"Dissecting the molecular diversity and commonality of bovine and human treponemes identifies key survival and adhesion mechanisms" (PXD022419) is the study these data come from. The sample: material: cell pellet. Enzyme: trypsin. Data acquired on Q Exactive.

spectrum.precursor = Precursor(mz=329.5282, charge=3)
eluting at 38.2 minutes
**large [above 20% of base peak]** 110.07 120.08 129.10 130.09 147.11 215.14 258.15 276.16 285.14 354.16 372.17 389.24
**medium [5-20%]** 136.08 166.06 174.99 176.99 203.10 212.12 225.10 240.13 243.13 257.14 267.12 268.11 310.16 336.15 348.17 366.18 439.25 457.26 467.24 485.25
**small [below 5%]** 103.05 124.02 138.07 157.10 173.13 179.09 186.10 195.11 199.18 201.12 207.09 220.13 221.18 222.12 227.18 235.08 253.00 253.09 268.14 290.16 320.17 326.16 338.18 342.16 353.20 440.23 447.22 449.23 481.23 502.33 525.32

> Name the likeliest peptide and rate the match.
FHSLLLEK [confident, 99%]

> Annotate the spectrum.
147.11 [y1]; 276.16 [y2]; 389.24 [y3]; 502.33 [y4]; 285.14 [b2]; 372.17 [b3]; 485.25 [b4]; 129.10 [y1-H2O]; 130.09 [y1-NH3]; 258.15 [y2-H2O]; 267.12 [b2-H2O]; 354.16 [b3-H2O]; 467.24 [b4-H2O]; 257.14 [a2]; 457.26 [a4]; 173.13 [SL-CO internal]; 199.18 [LL-CO internal]; 201.12 [SL internal]; 207.09 [HS-H2O internal]; 215.14 [LE-CO internal]; 225.10 [HS internal]; 227.18 [LL internal]; 243.13 [LE internal]; 320.17 [HSL-H2O internal]; 338.18 [HSL internal]; 110.07 [immonium H]; 120.08 [immonium F]

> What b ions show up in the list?
b2, b3 and b4.

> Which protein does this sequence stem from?
Component of SufBCD complex, ATP-binding component of ABC superfamily (sufC, A0A0B7GTI4, Treponema phagedenis), residues 119 to 126.